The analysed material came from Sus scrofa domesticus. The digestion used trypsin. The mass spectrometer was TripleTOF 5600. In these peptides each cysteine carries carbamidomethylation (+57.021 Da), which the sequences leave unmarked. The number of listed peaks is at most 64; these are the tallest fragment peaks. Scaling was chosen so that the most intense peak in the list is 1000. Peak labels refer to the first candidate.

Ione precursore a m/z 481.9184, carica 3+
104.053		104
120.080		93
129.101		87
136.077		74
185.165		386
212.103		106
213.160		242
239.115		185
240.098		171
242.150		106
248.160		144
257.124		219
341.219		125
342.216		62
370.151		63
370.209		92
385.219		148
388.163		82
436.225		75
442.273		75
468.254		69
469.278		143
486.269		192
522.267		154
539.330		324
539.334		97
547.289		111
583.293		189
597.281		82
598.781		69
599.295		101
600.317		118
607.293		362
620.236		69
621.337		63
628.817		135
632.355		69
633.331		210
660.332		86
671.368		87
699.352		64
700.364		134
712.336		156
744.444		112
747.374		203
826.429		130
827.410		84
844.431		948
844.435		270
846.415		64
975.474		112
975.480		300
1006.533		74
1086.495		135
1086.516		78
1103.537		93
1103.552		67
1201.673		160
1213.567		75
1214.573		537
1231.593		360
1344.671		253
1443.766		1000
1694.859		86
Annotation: 104.053 is Imm-M | 120.080 is Imm-F | 129.101 is y1-H2O | 185.165 is a2 | 212.103 is PN internal | 213.160 is b2 | 239.115 is TH internal | 242.150 is LQ internal | 248.160 is y2 | 257.124 is QQ internal | 341.219 is b3 | 370.209 is LQQ internal | 385.219 is y3 | 388.163 is QQM internal | 468.254 is y4-H2O | 469.278 is b4 | 486.269 is y4 | 583.293 is b5-NH3 | 597.281 is PNFTH internal | 600.317 is b5 | 607.293 is y10-H2O++ | 633.331 is y5 | 747.374 is y6 | 826.429 is y7-H2O | 827.410 is y7-NH3 | 844.431 is y7 | 975.474 is y8 | 1086.495 is y9-NH3 | 1103.537 is y9 | 1213.567 is y10-H2O | 1214.573 is y10-NH3 | 1231.593 is y10 | 1344.671 is y11
First choice: VLQQMPNFTHTK, probability 99%
Monoisotopic mass: 1442.7340 Da
Error: -0.4 ppm
Matched intensity: 59%
Cleavages seen: 10 of 11
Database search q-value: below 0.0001
Protein match: Serine/threonine-protein phosphatase with EF-hands (PPEF1, A0A8D1HS82)
Position in protein: 151-162